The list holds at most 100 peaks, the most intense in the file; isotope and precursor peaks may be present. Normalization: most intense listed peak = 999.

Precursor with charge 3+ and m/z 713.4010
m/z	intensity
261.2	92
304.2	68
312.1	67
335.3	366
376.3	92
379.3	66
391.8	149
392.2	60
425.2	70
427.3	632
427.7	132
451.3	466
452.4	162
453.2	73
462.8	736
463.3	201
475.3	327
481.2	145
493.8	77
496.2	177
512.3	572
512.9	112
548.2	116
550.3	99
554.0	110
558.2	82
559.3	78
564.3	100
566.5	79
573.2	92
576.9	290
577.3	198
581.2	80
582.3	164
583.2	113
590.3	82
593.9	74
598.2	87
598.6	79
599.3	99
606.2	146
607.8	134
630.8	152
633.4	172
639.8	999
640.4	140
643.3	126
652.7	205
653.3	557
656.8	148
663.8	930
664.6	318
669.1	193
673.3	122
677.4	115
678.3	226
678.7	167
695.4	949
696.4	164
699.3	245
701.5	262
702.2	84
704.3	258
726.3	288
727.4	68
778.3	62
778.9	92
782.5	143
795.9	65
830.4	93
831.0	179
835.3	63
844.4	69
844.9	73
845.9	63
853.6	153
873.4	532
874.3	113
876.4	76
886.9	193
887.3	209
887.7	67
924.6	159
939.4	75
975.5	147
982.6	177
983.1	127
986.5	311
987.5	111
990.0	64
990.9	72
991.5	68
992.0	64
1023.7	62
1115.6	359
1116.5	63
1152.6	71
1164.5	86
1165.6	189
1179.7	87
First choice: [+304.2071]-AVPPLAAVELFDDALHR
Estimated confidence: high, 99%
Modified residues: a TMTpro tag on the N-terminus | Molecular formula: C92[13C]7H157N23[15N]2O27 | Backbone bonds with an ion: 14 of 16 | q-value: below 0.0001 | Protein: Nuclease SbcCD subunit D (sbcD, A0A291Q144) | Protein positions: 53-69 | Precursor neutral mass: 2137.181 Da
Explained peaks: 312.1 -> y2+; 335.3 -> b4++; 376.3 -> b1+; 425.2 -> y3+; 427.3 -> b6++; 462.8 -> b7++; 475.3 -> b2+; 493.8 -> y8++; 496.2 -> y4+; 512.3 -> b8++; 558.2 -> y9++; 576.9 -> b9++; 607.8 -> y10++; 633.4 -> b10++; 643.3 -> y11++; 726.3 -> y6+; 727.4 -> y6+ M+1; 782.5 -> b5+; 853.6 -> b6+; 873.4 -> y7+; 874.3 -> y7+ M+1; 924.6 -> b7+; 982.6 -> b16++; 986.5 -> y8+; 987.5 -> y8+ M+1; 1023.7 -> b8+; 1115.6 -> y9+; 1116.5 -> y9+ M+1; 1152.6 -> b9+

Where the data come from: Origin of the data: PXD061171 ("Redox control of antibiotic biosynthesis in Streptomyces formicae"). Organism: Streptomyces formicae. Sample conditions: material: whole-cell biomass; medium: SFM agar; time: 5 days growth. Protease for the digest: trypsin. Setup: Orbitrap Eclipse, CID. Fragment masses are of low resolution, good to about 0.5 m/z.